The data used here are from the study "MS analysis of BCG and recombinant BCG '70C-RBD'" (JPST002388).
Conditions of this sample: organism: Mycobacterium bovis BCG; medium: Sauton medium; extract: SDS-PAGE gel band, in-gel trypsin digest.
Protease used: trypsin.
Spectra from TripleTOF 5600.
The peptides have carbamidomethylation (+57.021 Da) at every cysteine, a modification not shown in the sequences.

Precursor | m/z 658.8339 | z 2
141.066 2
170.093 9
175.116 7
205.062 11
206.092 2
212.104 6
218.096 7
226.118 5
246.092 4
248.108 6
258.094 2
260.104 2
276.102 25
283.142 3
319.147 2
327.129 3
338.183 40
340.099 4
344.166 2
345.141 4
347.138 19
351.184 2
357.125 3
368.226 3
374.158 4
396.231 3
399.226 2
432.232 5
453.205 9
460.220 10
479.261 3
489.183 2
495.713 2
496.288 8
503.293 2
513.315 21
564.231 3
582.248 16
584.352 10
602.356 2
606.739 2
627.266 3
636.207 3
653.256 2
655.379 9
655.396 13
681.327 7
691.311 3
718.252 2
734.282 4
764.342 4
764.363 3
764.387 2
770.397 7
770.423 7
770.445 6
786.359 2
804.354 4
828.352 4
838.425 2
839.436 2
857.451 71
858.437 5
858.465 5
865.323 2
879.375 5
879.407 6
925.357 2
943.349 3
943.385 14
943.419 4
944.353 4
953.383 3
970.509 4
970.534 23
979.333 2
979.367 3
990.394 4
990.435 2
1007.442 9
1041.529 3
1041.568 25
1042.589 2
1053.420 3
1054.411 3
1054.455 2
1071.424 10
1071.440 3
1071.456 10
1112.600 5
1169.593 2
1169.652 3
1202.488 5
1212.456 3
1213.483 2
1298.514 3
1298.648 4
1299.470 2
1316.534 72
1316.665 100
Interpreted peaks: 175.116 [y1 +R], 513.315 [y4 +PQL], 584.352 [y5 +A], 655.396 [y6 +A], 770.423 [y7 +D], 857.451 [y8 +S], 970.534 [y9 +I], 1041.568 [y10 +A], 1112.600 [y11 +A], 205.062 [b2 +M[Oxidation]G], 276.102 [b3 +A], 347.138 [b4 +A], 460.220 [b5 +I], 804.354 [b9], 496.288 [y4-NH3], 839.436 [y8-H2O], 141.066 [b2-CH4SO], 212.104 [b3-CH4SO], 258.094 [b3-H2O], 283.142 [b4-CH4SO], 786.359 [b9-H2O], 248.108 [a3], 1316.665 [precursor], 345.141 [internal SDAA]
Possible sequences:
1. M[Oxidation]GAAISDAAPQLR, probability 0.99
Molecular formula: C54H93N17O19S | Calculated mass: 1315.6554 Da | Error: -1.7 ppm | Share of listed intensity explained: 48% | Bonds covered: 9 of 12 | Observed mass: 1315.653 Da | Residues the ladder does not order: M1-G2, P10-L12